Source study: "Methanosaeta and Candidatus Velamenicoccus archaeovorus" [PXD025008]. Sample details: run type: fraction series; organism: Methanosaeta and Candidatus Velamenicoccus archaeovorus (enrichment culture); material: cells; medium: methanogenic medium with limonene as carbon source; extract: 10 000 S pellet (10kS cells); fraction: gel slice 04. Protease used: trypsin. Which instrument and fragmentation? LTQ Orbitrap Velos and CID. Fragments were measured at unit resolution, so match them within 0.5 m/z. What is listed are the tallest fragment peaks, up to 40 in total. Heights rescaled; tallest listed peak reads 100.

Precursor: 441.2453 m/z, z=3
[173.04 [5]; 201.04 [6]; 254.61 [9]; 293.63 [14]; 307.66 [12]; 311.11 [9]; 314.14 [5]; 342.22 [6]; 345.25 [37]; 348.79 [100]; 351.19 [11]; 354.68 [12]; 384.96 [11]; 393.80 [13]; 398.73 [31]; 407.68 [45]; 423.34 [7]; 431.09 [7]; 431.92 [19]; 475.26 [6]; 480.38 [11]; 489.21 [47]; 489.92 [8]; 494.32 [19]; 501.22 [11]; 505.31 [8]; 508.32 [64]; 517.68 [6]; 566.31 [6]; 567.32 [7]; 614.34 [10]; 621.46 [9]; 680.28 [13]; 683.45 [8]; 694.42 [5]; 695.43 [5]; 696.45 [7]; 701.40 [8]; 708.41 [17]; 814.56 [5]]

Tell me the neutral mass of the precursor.
(m/z − 1.00728) × 3 = 1320.714 Da.

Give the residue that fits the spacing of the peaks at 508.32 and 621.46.
That is a gap of 113.14, so it matches leucine or isoleucine (L/I) (residue mass 113.08).

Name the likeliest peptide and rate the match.
#1 TSRYLVQELGR: 95%

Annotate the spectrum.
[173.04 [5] unknown; 201.04 [6] unknown; 254.61 [9] b4²⁺; 293.63 [14] unknown; 307.66 [12] unknown; 311.11 [9] b5²⁺; 314.14 [5] unknown; 342.22 [6] y6-H2O²⁺; 345.25 [37] y3 or b3; 348.79 [100] unknown; 351.19 [11] y6²⁺; 354.68 [12] unknown; 384.96 [11] unknown; 393.80 [13] unknown; 398.73 [31] unknown; 407.68 [45] y7²⁺ or y10³⁺; 423.34 [7] unknown; 431.09 [7] unknown; 431.92 [19] unknown; 475.26 [6] unknown; 480.38 [11] unknown; 489.21 [47] b8²⁺ or y8²⁺; 489.92 [8] unknown; 494.32 [19] unknown; 501.22 [11] unknown; 505.31 [8] unknown; 508.32 [64] b4; 517.68 [6] unknown; 566.31 [6] unknown; 567.32 [7] y9²⁺; 614.34 [10] unknown; 621.46 [9] b5; 680.28 [13] unknown; 683.45 [8] y6-H2O; 694.42 [5] unknown; 695.43 [5] unknown; 696.45 [7] unknown; 701.40 [8] y6; 708.41 [17] unknown; 814.56 [5] y7]

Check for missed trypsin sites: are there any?
1 in total, after R3.

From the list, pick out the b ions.
b4 and b5.

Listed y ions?
y6, y7 and y9.

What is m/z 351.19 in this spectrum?
The peak at m/z 351.19 belongs to y6²⁺, i.e. the last 6 residues (VQELGR), charge 2+.